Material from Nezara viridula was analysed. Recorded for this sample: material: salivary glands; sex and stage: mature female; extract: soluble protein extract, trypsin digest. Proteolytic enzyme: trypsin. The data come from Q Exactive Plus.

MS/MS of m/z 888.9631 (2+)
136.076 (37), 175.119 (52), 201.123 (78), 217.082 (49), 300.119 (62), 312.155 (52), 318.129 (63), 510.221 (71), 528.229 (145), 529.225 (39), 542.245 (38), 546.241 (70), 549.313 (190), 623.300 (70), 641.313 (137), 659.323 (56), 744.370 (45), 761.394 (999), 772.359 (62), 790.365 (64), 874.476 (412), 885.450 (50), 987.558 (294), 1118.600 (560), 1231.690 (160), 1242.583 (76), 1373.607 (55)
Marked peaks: 175.119 = y1+; 549.313 = y4+; 761.394 = y6+; 874.476 = y7+; 987.558 = y8+; 1118.600 = y9+; 1231.690 = y10+; 546.241 = b5+; 659.323 = b6+; 790.365 = b7+; 744.370 = y6-NH3+; 312.155 = b3-H2O+; 528.229 = b5-H2O+; 641.313 = b6-H2O+; 772.359 = b7-H2O+; 201.123 = a2+; 217.082 = int TD; 300.119 = int TDT-H2O; 318.129 = int TDT
Suggested sequence: EVTDTIMLIPDQVFR
Confidence in the match: 99%
PTMs: none; Theoretical neutral mass: 1775.9128 Da; Error: -0.6 ppm; Intensity explained: 89%; Backbone bonds with an ion: 7 of 14; Residues whose order the peaks leave open: E1-T5, P10-D11, Q12-F14